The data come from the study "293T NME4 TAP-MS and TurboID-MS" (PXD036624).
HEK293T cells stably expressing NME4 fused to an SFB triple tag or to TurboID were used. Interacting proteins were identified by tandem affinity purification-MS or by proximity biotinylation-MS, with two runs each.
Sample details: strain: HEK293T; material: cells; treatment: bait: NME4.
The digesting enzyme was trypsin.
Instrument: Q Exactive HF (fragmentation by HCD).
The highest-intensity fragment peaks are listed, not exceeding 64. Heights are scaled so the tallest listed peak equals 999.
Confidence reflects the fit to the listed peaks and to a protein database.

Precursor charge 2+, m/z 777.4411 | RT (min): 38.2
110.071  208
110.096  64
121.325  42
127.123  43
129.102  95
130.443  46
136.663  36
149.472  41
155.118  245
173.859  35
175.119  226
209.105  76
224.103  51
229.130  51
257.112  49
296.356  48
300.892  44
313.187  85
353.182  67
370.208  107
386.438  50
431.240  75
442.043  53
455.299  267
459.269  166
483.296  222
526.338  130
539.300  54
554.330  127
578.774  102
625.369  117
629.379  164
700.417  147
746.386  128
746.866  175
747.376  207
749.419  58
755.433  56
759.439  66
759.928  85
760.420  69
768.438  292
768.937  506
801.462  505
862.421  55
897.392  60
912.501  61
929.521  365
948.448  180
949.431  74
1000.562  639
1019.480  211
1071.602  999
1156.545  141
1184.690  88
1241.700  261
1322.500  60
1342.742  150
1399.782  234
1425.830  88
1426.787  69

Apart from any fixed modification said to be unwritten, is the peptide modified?
Yes, report an acetaldehyde adduct on the N-terminus.

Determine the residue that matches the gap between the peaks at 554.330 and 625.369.
For a gap of 71.039, the match is alanine (A), with residue mass 71.037.

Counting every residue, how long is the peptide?
It has 17 residues.

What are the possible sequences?
(+26.02)-KGTGIAAQTAGIAAAAR, 0.90

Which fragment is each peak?
a1+ (127.123) | b1+ (155.118) | y1+ (175.119) | y2-NH3+ (229.130) | b3+ (313.187) | b4-NH3+ (353.182) | b4+ (370.208) | a5+ (455.299) | y5+ (459.269) | b5+ (483.296) | a6+ (526.338) | b12-H2O++ (539.300) | b6+ (554.330) | b7+ (625.369) | y7+ (629.379) | y8+ (700.417) | parent-H2O++ (768.438) | parent-NH3++ (768.937) | y9+ (801.462) | y10-NH3+ (912.501) | y10+ (929.521) | y11+ (1000.562) | y12+ (1071.602) | y13+ (1184.690) | y14+ (1241.700) | y15+ (1342.742) | y16+ (1399.782)

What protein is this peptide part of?
Small ribosomal subunit protein uS11m (MRPS11, P82912), residues 122 to 138.

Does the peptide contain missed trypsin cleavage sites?
The number of missed sites is 1: after K1.

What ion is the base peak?
It is y12+ at m/z 1071.602: the last 12 residues (AAQTAGIAAAAR), charge 1+.